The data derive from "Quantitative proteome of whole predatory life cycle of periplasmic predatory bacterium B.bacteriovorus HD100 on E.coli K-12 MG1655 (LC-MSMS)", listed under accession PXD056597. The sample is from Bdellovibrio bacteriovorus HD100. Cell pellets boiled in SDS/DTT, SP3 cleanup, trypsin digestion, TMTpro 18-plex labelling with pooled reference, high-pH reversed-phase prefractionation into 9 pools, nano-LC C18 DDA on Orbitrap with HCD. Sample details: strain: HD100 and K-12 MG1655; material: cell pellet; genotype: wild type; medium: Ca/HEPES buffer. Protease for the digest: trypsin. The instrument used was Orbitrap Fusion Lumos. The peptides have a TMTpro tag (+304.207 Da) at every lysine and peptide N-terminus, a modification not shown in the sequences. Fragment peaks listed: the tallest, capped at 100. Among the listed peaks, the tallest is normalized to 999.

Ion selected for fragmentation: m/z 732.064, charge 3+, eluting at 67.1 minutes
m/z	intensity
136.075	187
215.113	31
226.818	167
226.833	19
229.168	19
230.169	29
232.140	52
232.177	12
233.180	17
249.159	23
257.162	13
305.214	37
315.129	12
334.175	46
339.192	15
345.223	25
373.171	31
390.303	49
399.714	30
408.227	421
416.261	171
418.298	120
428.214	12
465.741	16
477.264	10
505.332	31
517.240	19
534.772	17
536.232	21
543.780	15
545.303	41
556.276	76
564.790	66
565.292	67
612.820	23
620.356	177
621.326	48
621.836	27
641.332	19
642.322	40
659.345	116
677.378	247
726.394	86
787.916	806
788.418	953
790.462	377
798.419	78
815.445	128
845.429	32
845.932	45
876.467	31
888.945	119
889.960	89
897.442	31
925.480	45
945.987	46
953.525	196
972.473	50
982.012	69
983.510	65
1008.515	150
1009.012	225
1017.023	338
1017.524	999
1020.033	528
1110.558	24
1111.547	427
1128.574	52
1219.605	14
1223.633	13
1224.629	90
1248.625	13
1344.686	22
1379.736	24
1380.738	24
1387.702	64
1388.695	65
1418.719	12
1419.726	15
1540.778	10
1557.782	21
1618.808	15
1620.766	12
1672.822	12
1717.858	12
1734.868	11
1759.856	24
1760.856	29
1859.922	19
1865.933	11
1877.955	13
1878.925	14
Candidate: LSDGIYLPTDRNEAIGR (confidence 99%)
Mods: only the fixed ones
Molecular formula: C89[13C]7H157N25[15N]2O31
Bonds covered: 14 of 16
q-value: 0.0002
Protein match: Acyl-coenzyme A dehydrogenase (Bd2174, Q6ML47)
Residues: 721-737
Matched peaks: y14++ 13C = 788.418, y14++ = 787.916, y10-NH3 = 1111.547, y7++ = 408.227, b5 = 790.462, b4 = 677.378, b6 = 953.525, imm Y = 136.075, b3 = 620.356, y4 = 416.261, y7 = 815.445, b1 = 418.298, y16++ = 888.945, y6 = 659.345, y11-NH3 = 1224.629, b13++ = 889.960, precursor-NH3+++ = 726.394, y7-NH3 = 798.419, y10-NH3++ = 556.276, y10++ 13C = 565.292, y10++ = 564.790, y12-NH3 13C = 1388.695, y12-NH3 = 1387.702, y10 = 1128.574, y2 = 232.140, a1 = 390.303, y11++ = 621.326, internal GIY = 334.175, y15++ 13C = 845.932, b14++ = 925.480, y5 = 545.303, y6-NH3 = 642.322, whole tag = 305.214, y15++ = 845.429, y2-NH3 = 215.113, b2 = 505.332, internal SDGI = 373.171, y7-NH3++ = 399.714, y16-NH3 13C = 1760.856, y3 = 345.223, b10 13C = 1380.738, b10 = 1379.736, y16-NH3 = 1759.856, y10-H2O = 1110.558, y11-NH3++ = 612.820, y6-H2O = 641.332, y8++ = 465.741, internal NEAI = 428.214, y15-NH3 = 1672.822, internal NEA = 315.129